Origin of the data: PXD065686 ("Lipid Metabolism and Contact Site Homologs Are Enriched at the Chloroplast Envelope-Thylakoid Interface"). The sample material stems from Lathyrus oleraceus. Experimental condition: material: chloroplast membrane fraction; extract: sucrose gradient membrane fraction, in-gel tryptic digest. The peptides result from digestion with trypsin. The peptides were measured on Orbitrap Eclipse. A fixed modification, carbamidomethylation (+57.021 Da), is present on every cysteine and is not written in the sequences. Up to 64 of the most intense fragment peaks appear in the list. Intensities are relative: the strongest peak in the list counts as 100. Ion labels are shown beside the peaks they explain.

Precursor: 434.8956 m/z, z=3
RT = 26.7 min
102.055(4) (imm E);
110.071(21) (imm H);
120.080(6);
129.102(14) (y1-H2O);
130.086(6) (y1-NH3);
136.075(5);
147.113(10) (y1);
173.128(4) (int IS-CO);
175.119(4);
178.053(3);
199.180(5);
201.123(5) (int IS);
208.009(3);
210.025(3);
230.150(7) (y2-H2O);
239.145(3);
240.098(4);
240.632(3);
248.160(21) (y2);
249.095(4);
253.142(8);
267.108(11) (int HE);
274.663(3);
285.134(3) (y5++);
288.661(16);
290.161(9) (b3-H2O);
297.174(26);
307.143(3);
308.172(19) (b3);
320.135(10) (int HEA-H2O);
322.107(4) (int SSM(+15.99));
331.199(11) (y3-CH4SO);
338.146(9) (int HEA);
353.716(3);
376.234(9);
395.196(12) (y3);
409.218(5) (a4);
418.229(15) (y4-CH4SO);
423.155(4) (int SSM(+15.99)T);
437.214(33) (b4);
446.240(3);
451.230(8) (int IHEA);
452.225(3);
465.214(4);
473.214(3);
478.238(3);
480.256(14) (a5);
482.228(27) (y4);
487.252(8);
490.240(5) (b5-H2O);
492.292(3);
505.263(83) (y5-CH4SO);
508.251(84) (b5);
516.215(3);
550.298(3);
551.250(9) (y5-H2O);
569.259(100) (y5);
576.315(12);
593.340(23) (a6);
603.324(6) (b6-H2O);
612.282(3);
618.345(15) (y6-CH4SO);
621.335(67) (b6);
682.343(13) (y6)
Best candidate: GIHEALISSM(+15.99)TK [very high, 99%]
Mass error: +0.0 ppm; Share of listed intensity explained: 81%; Protein match: Uncharacterized protein (KIW84_071393, A0A9D4VKF0)